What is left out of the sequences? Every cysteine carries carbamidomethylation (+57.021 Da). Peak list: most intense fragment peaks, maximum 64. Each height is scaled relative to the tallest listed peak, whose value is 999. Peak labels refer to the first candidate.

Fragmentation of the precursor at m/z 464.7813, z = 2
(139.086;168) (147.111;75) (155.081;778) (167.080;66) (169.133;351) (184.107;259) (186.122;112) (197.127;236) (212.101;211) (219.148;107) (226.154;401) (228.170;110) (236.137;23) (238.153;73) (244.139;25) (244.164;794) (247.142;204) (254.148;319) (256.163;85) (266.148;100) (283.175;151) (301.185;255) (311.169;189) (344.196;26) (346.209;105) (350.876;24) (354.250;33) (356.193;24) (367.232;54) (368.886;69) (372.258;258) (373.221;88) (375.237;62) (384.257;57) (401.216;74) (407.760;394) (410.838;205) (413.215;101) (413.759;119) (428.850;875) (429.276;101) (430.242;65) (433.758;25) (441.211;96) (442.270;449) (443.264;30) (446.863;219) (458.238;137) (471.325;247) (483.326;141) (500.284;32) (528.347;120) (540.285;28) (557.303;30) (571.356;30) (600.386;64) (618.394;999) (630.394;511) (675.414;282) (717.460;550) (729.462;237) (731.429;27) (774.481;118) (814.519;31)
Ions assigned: 147.111 (y1 +K), 244.164 (y2 +P), 372.258 (y3 +K), 471.325 (y4 +V), 528.347 (y5 +G), 814.519 (y8 +SAK), 407.760 (y8++), 401.216 (b4), 458.238 (b5 +G), 557.303 (b6 +V), 226.154 (y2-H2O), 354.250 (y3-H2O), 256.163 (y5-NH3++), 441.211 (b5-NH3), 540.285 (b6-NH3), 373.221 (a4), 430.242 (a5)
What it could be:
1. NSAKGVKPK	0.65
2. NSAKGKVPK	0.10
Neutral mass: 927.548 Da

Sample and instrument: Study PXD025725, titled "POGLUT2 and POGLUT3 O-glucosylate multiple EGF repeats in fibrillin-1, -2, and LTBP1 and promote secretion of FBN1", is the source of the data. Sampled organism(s): Homo sapiens. Sample details: strain: HEK293T; material: recombinant protein purified from conditioned medium; genotype: wild type; protein: LTBP1. Cleavage enzyme: trypsin. Fragment spectra were generated by HCD and measured on Q Exactive.